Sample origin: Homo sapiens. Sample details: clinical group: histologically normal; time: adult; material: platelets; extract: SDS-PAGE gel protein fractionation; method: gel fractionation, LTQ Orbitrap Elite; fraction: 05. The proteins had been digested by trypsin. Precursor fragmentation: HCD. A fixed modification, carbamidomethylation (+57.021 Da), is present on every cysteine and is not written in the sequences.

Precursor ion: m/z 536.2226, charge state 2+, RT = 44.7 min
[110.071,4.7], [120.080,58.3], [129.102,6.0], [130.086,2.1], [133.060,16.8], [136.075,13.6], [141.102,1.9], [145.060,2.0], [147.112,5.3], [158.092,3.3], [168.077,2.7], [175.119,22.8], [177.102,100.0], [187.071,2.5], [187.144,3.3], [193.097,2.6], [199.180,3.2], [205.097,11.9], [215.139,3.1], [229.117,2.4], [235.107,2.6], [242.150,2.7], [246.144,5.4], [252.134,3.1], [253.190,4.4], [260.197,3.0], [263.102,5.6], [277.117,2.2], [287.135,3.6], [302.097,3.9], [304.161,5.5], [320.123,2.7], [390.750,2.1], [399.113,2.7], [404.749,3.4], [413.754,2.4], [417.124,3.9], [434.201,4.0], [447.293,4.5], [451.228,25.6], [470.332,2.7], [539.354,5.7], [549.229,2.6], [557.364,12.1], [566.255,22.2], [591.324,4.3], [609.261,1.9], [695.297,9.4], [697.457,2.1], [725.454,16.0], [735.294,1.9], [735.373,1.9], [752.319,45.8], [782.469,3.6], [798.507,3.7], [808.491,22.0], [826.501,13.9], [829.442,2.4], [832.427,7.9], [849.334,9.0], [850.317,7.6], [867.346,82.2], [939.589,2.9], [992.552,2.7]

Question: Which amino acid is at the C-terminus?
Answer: R = arginine.

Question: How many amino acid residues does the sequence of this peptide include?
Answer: Residue count: 9.

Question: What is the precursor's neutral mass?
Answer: 1070.431 Da; that is (m/z − 1.00728) times 2.

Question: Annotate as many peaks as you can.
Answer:
* 175.119 = y1
* 304.161 = y2
* 451.228 = y3
* 566.255 = y4
* 695.297 = y5
* 752.319 = y6
* 867.346 = y7
* 205.097 = b2
* 320.123 = b3
* 158.092 = y1-17
* 287.135 = y2-17
* 434.201 = y3-17
* 549.229 = y4-17
* 735.294 = y6-17
* 849.334 = y7-18
* 850.317 = y7-17
* 177.102 = a2
* 187.071 = int. GE
* 235.107 = int. FN[+0.9840]-28
* 263.102 = int. FN[+0.9840]
* 277.117 = int. FE
* 302.097 = int. N[+0.9840]GE
* 417.124 = int. N[+0.9840]GED
* 120.080 = immonium F

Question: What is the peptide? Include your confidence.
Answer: {"GFN[+0.9840]GEDFER": "firm, 99%"}

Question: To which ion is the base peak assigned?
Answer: The m/z 177.102 peak is a2, meaning the first 2 residues (GF), charge 1+, minus CO.